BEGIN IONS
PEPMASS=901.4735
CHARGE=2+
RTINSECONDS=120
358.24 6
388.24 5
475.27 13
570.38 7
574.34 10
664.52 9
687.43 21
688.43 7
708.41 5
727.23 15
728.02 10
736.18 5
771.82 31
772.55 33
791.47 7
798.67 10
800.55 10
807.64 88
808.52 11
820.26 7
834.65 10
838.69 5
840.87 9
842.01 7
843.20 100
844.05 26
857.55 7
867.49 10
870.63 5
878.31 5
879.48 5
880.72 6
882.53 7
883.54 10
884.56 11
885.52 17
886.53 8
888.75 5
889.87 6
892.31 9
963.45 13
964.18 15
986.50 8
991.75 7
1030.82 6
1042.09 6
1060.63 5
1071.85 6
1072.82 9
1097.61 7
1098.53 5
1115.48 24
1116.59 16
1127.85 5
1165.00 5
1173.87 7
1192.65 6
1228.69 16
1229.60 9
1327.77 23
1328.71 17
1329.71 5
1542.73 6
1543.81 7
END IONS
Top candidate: QASITQE(+14.02)LTEIVSGAAAV [85%]
Modified residues: methylation on E7 | Molecular formula: C77H132N20O29 | Bond coverage: 8 of 17 | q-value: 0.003 | Observed mass: 1800.932 Da | Order not fixed by the main ion series: Q1-E7, G14-A15, A16-V18
Ion assignments:
  388.24 y5
  475.27 y6
  574.34 y7
  687.43 y8
  688.43 y8 iso1
  772.55 b7
  857.55 a8
  867.49 b8-H2O
  885.52 b8
  886.53 b8 iso1
  892.31 p-H2O^2
  986.50 b9
  1097.61 b10-H2O
  1115.48 b10
  1116.59 b10 iso1
  1228.69 b11
  1229.60 b11 iso1
  1327.77 b12
  1328.71 b12 iso1
  1542.73 b15
  1543.81 b15 iso1

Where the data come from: Peptides were produced with trypsin as the protease. Mass spectrometer used: LTQ Orbitrap Velos. Fragment tolerance: 0.5 m/z.